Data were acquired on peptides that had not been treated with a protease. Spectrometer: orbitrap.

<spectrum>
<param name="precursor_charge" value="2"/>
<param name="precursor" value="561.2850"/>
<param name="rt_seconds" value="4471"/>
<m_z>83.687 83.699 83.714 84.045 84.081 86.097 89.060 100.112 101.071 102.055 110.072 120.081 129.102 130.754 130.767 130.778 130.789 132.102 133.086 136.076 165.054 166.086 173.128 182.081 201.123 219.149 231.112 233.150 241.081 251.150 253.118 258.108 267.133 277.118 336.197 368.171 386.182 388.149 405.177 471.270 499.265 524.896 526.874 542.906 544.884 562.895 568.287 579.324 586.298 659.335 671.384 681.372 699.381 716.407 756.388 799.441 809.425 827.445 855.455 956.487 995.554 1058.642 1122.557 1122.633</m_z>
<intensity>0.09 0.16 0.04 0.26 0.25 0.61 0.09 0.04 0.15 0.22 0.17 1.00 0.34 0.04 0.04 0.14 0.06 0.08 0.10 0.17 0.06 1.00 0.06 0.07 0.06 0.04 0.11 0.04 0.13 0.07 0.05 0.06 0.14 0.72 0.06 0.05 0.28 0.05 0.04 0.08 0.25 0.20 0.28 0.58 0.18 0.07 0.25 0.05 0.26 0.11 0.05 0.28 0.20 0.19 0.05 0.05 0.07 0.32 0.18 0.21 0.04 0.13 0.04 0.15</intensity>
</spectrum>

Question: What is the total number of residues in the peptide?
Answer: 9 amino acid residues.

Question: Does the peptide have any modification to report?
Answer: No, none.

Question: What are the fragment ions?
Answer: imm. F = 120.081, y1 = 166.086, y2-18 = 277.118, imm. L/I = 86.097, b7 = 827.445, b6-18 = 681.372, b3 = 386.182, imm. E-18 = 84.045, b5 = 586.298, b4 = 499.265, b5-18 = 568.287, imm. E = 102.055, b8 = 956.487, b6 = 699.381, imm. H = 110.072, imm. Q = 101.071, b2-18 = 231.112, a4 = 471.270, b7-18 = 809.425, internal-HL = 251.150, internal-LS-28 = 173.128, internal-QE = 258.108, internal-LS = 201.123, b3-18 = 368.171, a6 = 671.384, a7 = 799.441, y3-18 = 405.177

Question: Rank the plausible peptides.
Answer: FTHLSLQEF
Estimated probability: 99%

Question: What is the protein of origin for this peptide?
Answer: NLR family CARD domain-containing protein 3 (NLRC3, Q7RTR2), residues 453 to 461; number of other genes with the same peptide: 1.

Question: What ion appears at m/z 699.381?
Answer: The annotation at m/z 699.381 is b6, which stands for the first 6 residues (FTHLSL), charge 1+.